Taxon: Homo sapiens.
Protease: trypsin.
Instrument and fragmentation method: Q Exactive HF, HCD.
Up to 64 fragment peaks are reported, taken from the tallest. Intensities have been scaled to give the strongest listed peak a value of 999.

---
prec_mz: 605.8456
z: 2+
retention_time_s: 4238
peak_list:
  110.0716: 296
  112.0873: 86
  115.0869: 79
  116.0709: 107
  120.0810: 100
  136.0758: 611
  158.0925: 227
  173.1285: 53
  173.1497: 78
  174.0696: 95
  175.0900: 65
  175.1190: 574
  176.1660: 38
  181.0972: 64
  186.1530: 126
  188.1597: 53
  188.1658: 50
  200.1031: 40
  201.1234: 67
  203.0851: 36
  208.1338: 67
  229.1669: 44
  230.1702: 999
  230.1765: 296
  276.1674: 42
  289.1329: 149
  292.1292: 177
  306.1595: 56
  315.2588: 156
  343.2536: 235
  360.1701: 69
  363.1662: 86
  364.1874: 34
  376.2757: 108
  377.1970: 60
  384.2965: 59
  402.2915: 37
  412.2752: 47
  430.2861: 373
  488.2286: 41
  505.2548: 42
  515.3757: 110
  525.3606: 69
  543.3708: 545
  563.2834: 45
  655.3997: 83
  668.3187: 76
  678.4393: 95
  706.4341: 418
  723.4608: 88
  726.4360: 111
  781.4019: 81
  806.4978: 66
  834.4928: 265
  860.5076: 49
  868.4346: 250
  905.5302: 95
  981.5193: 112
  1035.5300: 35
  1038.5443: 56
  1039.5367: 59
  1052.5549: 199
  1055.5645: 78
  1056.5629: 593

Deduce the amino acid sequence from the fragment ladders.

Neutral mass 1209.677 Da (precursor m/z 605.8456, 2+).

The y series is read from the C-terminus and starts from water plus a proton (19.018):
y1 175.1190: +156.1012 = R
y2 306.1595: +131.0405 = M
y3 377.1970: +71.0375 = A
y4 505.2548: +128.0578 = Q
y5 668.3187: +163.0639 = Y
y6 781.4019: +113.0832 = L/I
y7 868.4346: +87.0327 = S
Last y ion to MH+: 342.25 = L/I with the terminal +229.16

The b series is read from the N-terminus and starts from a proton (1.007):
b1 343.2536: +342.2463 = L/I with the terminal +229.16
b2 430.2861: +87.0325 = S
b3 543.3708: +113.0847 = L/I
b4 706.4341: +163.0633 = Y
b5 834.4928: +128.0587 = Q
b6 905.5302: +71.0374 = A
How far from the last b ion to MH+ minus water? 287.14 = perhaps M + R, or T + W (order unknown)

Sequence matched: [+229.1629]-LSLYQAMR (theoretical mass 1209.674 Da). These steps cannot tell L from I.

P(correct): 0.99
Identified fragments: 112.0873 is R-NH3 immonium; 136.0758 is Y immonium; 158.0925 is y1-NH3; 173.1285 is internal SL-CO; 175.0900 is internal AM-CO; 175.1190 is y1; 200.1031 is internal QA; 201.1234 is internal SL; 203.0851 is internal AM; 230.1702 is tag ion; 289.1329 is y2-NH3; 292.1292 is internal YQ; 306.1595 is y2; 315.2588 is a1; 343.2536 is b1; 360.1701 is y3-NH3; 363.1662 is internal YQA; 364.1874 is internal SLY; 377.1970 is y3; 402.2915 is a2; 412.2752 is b2-H2O; 430.2861 is b2; 488.2286 is y4-NH3; 505.2548 is y4; 515.3757 is a3; 525.3606 is b3-H2O; 543.3708 is b3; 668.3187 is y5; 678.4393 is a4; 706.4341 is b4; 781.4019 is y6; 806.4978 is a5; 834.4928 is b5; 868.4346 is y7; 905.5302 is b6